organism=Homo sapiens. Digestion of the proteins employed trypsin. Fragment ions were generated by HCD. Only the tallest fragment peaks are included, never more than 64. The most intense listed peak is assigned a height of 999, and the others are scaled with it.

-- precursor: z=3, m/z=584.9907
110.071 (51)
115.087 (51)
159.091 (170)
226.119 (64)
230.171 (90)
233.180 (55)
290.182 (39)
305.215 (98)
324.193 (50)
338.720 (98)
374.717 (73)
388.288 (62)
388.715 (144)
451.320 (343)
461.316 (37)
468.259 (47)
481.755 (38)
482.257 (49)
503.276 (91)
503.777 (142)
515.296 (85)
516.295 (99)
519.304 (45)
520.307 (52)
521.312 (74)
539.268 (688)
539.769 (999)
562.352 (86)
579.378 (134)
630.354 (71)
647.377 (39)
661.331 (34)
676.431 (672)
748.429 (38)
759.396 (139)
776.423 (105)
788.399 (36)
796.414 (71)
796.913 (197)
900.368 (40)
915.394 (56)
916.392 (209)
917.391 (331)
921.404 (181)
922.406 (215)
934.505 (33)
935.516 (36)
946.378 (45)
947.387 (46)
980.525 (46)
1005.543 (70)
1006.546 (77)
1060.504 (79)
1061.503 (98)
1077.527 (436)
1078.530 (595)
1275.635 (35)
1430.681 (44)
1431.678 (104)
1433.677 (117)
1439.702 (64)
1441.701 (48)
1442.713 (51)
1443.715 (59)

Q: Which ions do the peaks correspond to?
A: 159.09 (immonium W), 305.22 (tag ion), 324.19 (b3++), 338.72 (y3++), 388.72 (b4++), 451.32 (y1), 461.32 (b1), 481.76 (b5++), 539.27 (b6++), 562.35 (y2-NH3), 579.38 (y2), 630.35 (b3-NH3), 647.38 (b3), 676.43 (y3), 748.43 (a4), 759.40 (b4-NH3), 776.42 (b4), 1060.50 (b6-NH3), 1061.50 (b6-NH3 isotope), 1077.53 (b6)

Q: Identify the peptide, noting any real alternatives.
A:
  (+304.21)-RGEEWDPQK(+304.21) [99%]